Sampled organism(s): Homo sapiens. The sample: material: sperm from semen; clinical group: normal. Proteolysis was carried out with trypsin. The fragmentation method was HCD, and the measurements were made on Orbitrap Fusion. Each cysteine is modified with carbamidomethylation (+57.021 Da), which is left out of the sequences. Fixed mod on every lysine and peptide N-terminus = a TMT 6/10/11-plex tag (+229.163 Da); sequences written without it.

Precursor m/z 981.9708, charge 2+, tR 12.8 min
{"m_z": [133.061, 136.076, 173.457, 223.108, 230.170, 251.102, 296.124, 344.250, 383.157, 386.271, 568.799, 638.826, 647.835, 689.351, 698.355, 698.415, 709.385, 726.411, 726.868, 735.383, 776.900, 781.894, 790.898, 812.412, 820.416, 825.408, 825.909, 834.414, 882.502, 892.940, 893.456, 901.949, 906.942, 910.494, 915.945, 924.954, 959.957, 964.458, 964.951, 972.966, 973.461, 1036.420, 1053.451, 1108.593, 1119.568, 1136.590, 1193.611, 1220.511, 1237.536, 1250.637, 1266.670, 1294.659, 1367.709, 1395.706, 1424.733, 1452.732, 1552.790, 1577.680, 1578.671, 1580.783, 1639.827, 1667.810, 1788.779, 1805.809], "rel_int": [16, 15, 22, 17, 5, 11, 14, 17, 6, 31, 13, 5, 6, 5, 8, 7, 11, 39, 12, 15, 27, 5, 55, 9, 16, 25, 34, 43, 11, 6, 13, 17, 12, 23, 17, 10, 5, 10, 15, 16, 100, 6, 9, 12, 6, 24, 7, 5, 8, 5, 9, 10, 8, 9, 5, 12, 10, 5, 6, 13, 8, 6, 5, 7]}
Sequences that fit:
1) RPGGEPSPEGTTGQSYN, firm
Molecular formula: C79[13C]4H128N23[15N]O31 | Precursor mass error: -0.6 ppm | Bond coverage: 11 of 16 | Protein's organism: Homo sapiens | Observed mass: 1961.927 Da | Peptide ends: one end was not made by the enzyme | Stretches of unproven order: P2-E5, P6-S7, P8-E9
Peak annotations:
- 133.061: y1
- 136.076: imm(Y)
- 223.108: internal SY-CO
- 230.170: tag ion
- 251.102: internal SY
- 296.124: y2
- 383.157: y3
- 386.271: b1
- 568.799: b9^2+
- 638.826: b11-H2O^2+
- 647.835: b11^2+
- 689.351: b12-H2O^2+
- 698.355: b12^2+
- 698.415: a5
- 709.385: b5-NH3
- 726.411: b5
- 726.868: b13^2+
- 781.894: b14-H2O^2+
- 790.898: b14^2+
- 825.408: b15-H2O^2+
- 825.909: b15-H2O^2+ M+1
- 834.414: b15^2+
- 882.502: a7
- 906.942: b16-H2O^2+
- 910.494: b7
- 915.945: b16^2+
- 972.966: precursor-H2O^2+
- 973.461: precursor-NH3^2+
- 1036.420: y10-NH3
- 1053.451: y10
- 1108.593: a9
- 1119.568: b9-NH3
- 1136.590: b9
- 1193.611: b10
- 1220.511: y12-NH3
- 1237.536: y12
- 1266.670: a11
- 1294.659: b11
- 1367.709: a12
- 1395.706: b12
- 1424.733: a13
- 1452.732: b13
- 1552.790: a14
- 1577.680: y16
- 1578.671: y16 M+1
- 1580.783: b14
- 1639.827: a15
- 1667.810: b15